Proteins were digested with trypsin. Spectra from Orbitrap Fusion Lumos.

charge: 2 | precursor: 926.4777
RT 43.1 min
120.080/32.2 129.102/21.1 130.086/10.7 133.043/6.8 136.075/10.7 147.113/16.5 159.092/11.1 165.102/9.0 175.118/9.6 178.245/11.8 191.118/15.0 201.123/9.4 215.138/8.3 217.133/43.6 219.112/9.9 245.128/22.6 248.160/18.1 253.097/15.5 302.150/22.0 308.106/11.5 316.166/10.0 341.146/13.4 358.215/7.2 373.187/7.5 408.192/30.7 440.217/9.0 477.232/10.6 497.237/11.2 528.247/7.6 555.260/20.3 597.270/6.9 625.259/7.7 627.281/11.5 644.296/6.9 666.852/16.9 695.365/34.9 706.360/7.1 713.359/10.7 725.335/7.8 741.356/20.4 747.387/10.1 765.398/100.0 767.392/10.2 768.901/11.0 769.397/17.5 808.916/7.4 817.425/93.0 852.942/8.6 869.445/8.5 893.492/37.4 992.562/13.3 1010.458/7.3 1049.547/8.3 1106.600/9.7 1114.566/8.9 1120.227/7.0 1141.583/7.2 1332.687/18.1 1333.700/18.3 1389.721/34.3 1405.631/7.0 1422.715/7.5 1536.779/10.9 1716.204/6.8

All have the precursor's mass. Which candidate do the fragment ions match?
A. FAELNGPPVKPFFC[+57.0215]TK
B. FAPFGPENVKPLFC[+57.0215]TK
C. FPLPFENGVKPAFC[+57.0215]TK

B fits best. In terms of matched b and y ions, the counts are 7 for A, 18 for B and 7 for C.

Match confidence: 0.99
Fragment matches:
  120.080 Imm-F
  129.102 y1-18
  130.086 y1-17
  133.043 Imm-C(cam)
  147.113 y1
  191.118 a2
  217.133 internal PF-28
  219.112 b2
  245.128 internal PF
  248.160 y2
  302.150 internal PFG
  308.106 internal FC[+57.0215]
  316.166 b3
  341.146 internal PEN
  358.215 internal PLF
  373.187 internal APFG
  408.192 y3
  440.217 internal PENV
  528.247 internal PFGPE
  555.260 y4
  666.852 y11^2
  695.365 y12^2
  747.387 y6-18
  765.398 y6
  768.901 y13^2
  769.397 y13^2 iso1
  808.916 y14-17^2
  817.425 y14^2
  852.942 y15^2
  893.492 y7
  992.562 y8
  1106.600 y9
  1332.687 y11
  1333.700 y11 iso1
  1389.721 y12
  1536.779 y13